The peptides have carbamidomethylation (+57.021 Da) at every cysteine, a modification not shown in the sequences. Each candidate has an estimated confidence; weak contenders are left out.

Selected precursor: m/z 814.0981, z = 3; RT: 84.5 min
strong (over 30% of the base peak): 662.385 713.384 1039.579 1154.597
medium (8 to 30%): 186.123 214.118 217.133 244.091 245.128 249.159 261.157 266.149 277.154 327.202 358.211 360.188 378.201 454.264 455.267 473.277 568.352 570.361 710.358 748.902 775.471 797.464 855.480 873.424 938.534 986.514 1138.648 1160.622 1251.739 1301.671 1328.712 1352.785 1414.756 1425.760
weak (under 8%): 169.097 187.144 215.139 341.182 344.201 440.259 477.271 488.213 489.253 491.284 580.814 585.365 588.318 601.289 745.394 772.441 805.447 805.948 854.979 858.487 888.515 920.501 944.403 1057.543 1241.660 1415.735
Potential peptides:
1. DQPFLMVLAPPAPHEPFIPAPR [0.99]
Modifications: none
Molecular formula: C116H174N28O28S
Calculated mass: 2439.2773 Da
Precursor error: -2.0 ppm
Matched intensity: 33%
Bonds covered: 11 of 21
Protein: Sulfatase N-terminal domain-containing protein (A0A7M6UCQ7)
Taxon: Nasonia vitripennis
Precursor neutral mass: 2439.272 Da
Order taken from the database: D1-Q2, P3-F4, P11-A12, P13-E15, P16-I18, P19-R22
Annotated peaks: 244.091 [b2]; 266.149 [int(APP)]; 344.201 [int(LMV)]; 358.211 [int(PFL)]; 440.259 [y4]; 455.267 [int(PFIP)]; 488.213 [b4]; 489.253 [int(PFLM)]; 580.814 [y10²⁺]; 588.318 [int(PFLMV)]; 601.289 [b5]; 713.384 [y13²⁺]; 748.902 [y14²⁺]; 797.464 [y7]; 805.447 [y15²⁺]; 805.948 [y15²⁺+i]; 854.979 [y16²⁺]; 855.480 [y16²⁺+i]; 920.501 [y17²⁺]; 1160.622 [y10]; 1328.712 [y12]; 1425.760 [y13]
Another precursor seems to contribute: NVIFPAIYPYFQR, charge 2, m/z 814.44; its peaks: 214.118 [b2]; 327.202 [b3]; 710.358 [y5]; 873.424 [y6]; 986.514 [y7]; 1057.543 [y8]; 1154.597 [y9]; 1301.671 [y10]; 1414.756 [y11]

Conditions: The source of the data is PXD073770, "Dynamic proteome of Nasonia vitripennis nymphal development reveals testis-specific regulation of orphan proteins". Sample organism: Nasonia vitripennis. The protease here was trypsin. Source instrument: Q Exactive HF.